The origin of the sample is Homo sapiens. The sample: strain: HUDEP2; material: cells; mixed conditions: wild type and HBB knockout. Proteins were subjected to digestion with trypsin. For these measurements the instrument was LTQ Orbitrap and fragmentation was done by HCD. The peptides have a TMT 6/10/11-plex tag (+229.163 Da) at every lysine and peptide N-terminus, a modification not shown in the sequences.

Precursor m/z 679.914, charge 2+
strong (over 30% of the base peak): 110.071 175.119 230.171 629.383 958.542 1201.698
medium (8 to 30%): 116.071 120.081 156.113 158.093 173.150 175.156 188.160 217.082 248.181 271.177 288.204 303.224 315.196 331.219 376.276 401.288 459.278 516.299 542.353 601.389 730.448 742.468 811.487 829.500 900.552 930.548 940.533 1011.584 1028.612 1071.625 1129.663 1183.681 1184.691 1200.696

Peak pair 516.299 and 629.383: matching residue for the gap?
The two peaks differ by 113.084; this matches leucine or isoleucine (L/I), residue mass 113.084.

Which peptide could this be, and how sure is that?
* TQGLLSEILR	99%

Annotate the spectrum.
158.093 -> y1-NH3+, 175.119 -> y1+, 217.082 -> int. SE, 230.171 -> cleaved tag, 271.177 -> y2-NH3+, 288.204 -> y2+, 303.224 -> a1+, 331.219 -> b1+, 401.288 -> y3+, 459.278 -> b2+, 516.299 -> b3+, 601.389 -> a4+, 629.383 -> b4+, 730.448 -> y6+, 742.468 -> b5+, 811.487 -> b6-H2O+, 829.500 -> b6+, 900.552 -> y8+, 930.548 -> a7+, 940.533 -> b7-H2O+, 958.542 -> b7+, 1011.584 -> y9-NH3+, 1028.612 -> y9+, 1071.625 -> b8+